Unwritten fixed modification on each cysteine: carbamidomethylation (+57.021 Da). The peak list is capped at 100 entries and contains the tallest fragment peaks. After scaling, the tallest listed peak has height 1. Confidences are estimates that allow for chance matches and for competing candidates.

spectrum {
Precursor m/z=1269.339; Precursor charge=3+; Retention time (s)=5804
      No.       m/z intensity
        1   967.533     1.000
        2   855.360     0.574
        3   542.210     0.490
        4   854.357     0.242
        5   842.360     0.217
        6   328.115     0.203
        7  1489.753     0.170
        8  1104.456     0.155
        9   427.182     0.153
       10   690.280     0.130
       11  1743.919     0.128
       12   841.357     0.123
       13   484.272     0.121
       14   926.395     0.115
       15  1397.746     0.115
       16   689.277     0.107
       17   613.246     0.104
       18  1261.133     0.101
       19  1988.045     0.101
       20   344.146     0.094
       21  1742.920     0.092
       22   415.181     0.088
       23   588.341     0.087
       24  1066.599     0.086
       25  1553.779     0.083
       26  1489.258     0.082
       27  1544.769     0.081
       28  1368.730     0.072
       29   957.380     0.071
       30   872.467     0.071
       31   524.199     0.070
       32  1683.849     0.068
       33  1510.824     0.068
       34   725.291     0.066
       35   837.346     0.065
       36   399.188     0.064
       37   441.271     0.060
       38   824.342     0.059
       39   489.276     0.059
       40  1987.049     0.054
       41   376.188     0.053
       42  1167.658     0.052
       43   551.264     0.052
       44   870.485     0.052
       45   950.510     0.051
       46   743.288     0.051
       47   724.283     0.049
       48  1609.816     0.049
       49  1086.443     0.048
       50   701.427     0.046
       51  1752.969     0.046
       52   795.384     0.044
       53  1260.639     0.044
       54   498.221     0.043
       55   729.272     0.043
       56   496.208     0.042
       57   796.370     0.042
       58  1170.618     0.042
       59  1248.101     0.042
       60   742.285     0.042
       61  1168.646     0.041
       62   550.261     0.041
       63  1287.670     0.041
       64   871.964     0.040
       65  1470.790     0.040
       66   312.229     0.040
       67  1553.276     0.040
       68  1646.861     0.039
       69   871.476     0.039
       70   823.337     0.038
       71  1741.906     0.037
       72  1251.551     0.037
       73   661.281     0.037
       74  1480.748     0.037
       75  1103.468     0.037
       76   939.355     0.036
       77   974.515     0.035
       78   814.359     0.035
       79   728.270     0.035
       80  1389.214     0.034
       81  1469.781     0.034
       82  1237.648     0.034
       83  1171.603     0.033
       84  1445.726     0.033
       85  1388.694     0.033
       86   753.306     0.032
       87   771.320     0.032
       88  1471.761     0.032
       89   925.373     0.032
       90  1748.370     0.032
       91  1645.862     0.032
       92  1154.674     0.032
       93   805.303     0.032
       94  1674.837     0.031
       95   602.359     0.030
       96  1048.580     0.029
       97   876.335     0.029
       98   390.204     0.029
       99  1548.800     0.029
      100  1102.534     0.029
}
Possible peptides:
1) IVVEFLQSNSDSTYEDLINKIETTVPPSGLNLNR - 90%
Modifications: none | Formula: C167H269N43O58 | Calculated monoisotopic mass: 3804.9422 Da | Share of listed intensity explained: 35% | Backbone bonds with an ion: 16 of 33 | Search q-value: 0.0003 | Protein: DNA (cytosine-5)-methyltransferase 1 (DNMT1, P26358) | Protein positions: 511-544 | Observed mass: 3804.995 Da | Stretches of unproven order: I1-V3, S10-D11, S12-I18, N19-K20, E22-T23, P27-L30, N31-R34
Explained peaks: b3 312.229, int(VEF) 376.188, int(EFL) 390.204, b4 441.271, y9++ 484.272, int(VEFL) 489.276, b5 588.341, b6 701.427, y8 870.485, y9-NH3 950.510, y9 967.533, y10-H2O 1048.580, y10 1066.599, y11 1167.658, b22-H2O++ 1260.639, b22-NH3++ 1261.133, y23++ 1287.670, y25++ 1388.694, y13 1397.746, y26++ 1445.726, y27-NH3++ 1480.748, y27++ 1489.258, y27++ M+1 1489.753, y14 1510.824, y28-NH3++ 1544.769, y28++ 1553.276, y28++ M+1 1553.779, y29++ 1609.816, b30++ 1645.862, y30-NH3++ 1674.837, y16 1752.969

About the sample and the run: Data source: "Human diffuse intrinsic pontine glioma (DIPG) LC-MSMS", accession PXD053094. The sample analysed here came from Homo sapiens. Sample details: material: anti-Flag immunoprecipitate from whole-cell lysate; extract: Flag affinity pull-down, SDS-PAGE gel bands. The digestion used trypsin. Spectra from Q Exactive HF, fragmentation method HCD.